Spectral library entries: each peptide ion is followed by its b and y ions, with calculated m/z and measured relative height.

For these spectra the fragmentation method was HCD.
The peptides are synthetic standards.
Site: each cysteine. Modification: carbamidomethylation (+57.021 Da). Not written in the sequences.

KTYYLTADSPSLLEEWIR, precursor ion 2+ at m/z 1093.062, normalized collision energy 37
  175.1190 34 "y1"
  230.1499 10 "b2"
  288.2030 6 "y2"
  393.2133 8 "b3"
  474.2823 33 "y3"
  556.2766 13 "b4"
  603.3250 31 "y4"
  669.3607 11 "b5"
  732.3675 14 "y5"
  845.4516 18 "y6"
  958.5356 8 "y7"
  1045.5676 6 "y8"
  1142.6205 50 "y9"
  1229.6525 100 "y10"
  1344.6794 28 "y11"
  1415.7166 31 "y12"
  1516.7642 52 "y13"
  1629.8483 27 "y14"
  1792.9116 9 "y15"

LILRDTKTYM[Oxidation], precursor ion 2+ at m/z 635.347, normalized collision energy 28
  166.0532 100 "y1"
  227.1754 22 "b2"
  329.1166 82 "y2"
  340.2595 2 "b3"
  420.7687 5 "b7++"
  430.1642 24 "y3"
  465.7211 2 "y7++"
  471.2926 25 "b8++"
  496.3606 7 "b4"
  522.2631 12 "y8++"
  552.8242 59 "b9++"
  558.2592 7 "y4"
  578.8052 10 "y9++"
  611.3875 37 "b5"
  659.3069 23 "y5"
  712.4352 8 "b6"
  774.3339 6 "y6"
  840.5302 66 "b7"
  930.4349 3 "y7"
  941.5778 32 "b8"
  1043.5190 12 "y8"
  1104.6411 24 "b9"

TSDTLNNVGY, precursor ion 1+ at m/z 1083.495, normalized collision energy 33
  189.0870 28 "b2"
  304.1139 68 "b3"
  405.1616 100 "b4"
  518.2457 34 "b5"
  632.2886 23 "b6"
  746.3315 56 "b7"
  845.4000 45 "b8"

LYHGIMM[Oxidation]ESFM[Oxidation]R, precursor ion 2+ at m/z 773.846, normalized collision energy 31
  175.1190 31 "y1"
  414.2136 88 "b3"
  471.2350 26 "b4"
  556.2548 7 "y4"
  584.3191 17 "b5"
  635.7725 100 "y10++"
  685.2974 21 "y5"
  717.3041 7 "y11++"
  963.3733 18 "y7"
  1076.4573 6 "y8"
  1133.4788 30 "y9"

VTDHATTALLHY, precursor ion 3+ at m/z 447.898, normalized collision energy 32
  182.0812 6 "y1"
  201.1234 5 "b2"
  227.1082 2 "b4++"
  262.6268 1 "b5++"
  273.1577 1 "y4++"
  308.6763 1 "y5++"
  313.1506 1 "b6++"
  316.1503 1 "b3"
  319.1401 100 "y2"
  363.6745 1 "b7++"
  432.2242 20 "y3"
  453.2092 5 "b4"
  513.7720 13 "y9++"
  524.2463 6 "b5"
  545.3082 9 "y4"
  571.2855 3 "y10++"
  616.3453 8 "y5"
  621.8093 8 "y11++"
  625.2940 3 "b6"
  717.3930 5 "y6"
  726.3417 1 "b7"
  797.3788 2 "b8"
  818.4407 7 "y7"
  889.4778 7 "y8"
  910.4629 1 "b9"
  1023.5469 1 "b10"
  1026.5367 1 "y9"

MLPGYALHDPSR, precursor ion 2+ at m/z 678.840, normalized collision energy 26
  175.1190 2 "y1"
  245.1318 2 "b2"
  359.2037 14 "y3"
  474.2307 1 "y4"
  508.2514 1 "y9++"
  556.7778 100 "y10++"
  611.2896 5 "y5"
  613.3198 4 "y11++"
  724.3737 3 "y6"
  795.4108 4 "y7"
  958.4741 1 "y8"
  998.4764 4 "b9"
  1015.4955 2 "y9"
  1112.5483 18 "y10"
  1182.5612 1 "b11"

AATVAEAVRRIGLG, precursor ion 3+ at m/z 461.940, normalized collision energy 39
  143.0815 26 "b2"
  189.1234 5 "y2"
  244.1292 6 "b3"
  246.1448 2 "y3"
  336.2192 1 "y6++"
  343.1976 2 "b4"
  359.2289 1 "y4"
  385.7534 2 "y7++"
  421.2720 30 "y8++"
  485.7932 13 "y9++"
  515.3300 7 "y5"
  521.3118 100 "y10++"
  570.8460 51 "y11++"
  598.3489 1 "b12++"
  621.3699 73 "y12++"
  656.8884 19 "y13++"
  671.4311 1 "y6"
  770.4995 1 "y7"
  841.5366 2 "y8"
  1025.5851 11 "b10"
  1041.6163 2 "y10"

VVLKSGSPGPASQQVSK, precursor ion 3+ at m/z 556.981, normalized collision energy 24
  147.1128 5 "y1"
  199.1441 35 "b2"
  234.1448 11 "y2"
  312.2282 3 "b3"
  333.2133 4 "y3"
  338.6848 3 "y6++"
  384.7343 2 "b8++"
  413.2451 11 "b9++"
  422.7298 100 "y8++"
  440.3231 2 "b4"
  451.2405 2 "y9++"
  461.2718 4 "y4"
  461.7715 6 "b10++"
  497.2900 6 "b11++"
  499.7669 46 "y10++"
  543.2829 2 "y11++"
  584.3766 2 "b6"
  589.3304 9 "y5"
  615.3097 2 "y13++"
  668.8646 3 "b14++"
  671.4086 25 "b7"
  676.3624 41 "y6"
  679.3572 10 "y14++"
  718.3988 4 "b15++"
  735.8992 97 "y15++"
  747.3995 19 "y7"
  785.4334 14 "y16++"
  825.4828 52 "b9"
  844.4523 25 "y8"
  901.4738 14 "y9"
  998.5266 3 "y10"

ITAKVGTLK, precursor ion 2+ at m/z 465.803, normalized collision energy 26
  147.1128 18 "y1"
  215.1390 34 "b2"
  260.1969 4 "y2"
  323.2183 3 "y6++"
  358.7369 21 "y7++"
  361.2445 2 "y3"
  409.2607 97 "y8++"
  418.2660 11 "y4"
  513.3395 5 "b5"
  517.3344 23 "y5"
  570.3610 6 "b6"
  645.4294 22 "y6"
  671.4086 9 "b7"
  716.4665 100 "y7"
  784.4927 8 "b8"
  817.5142 61 "y8"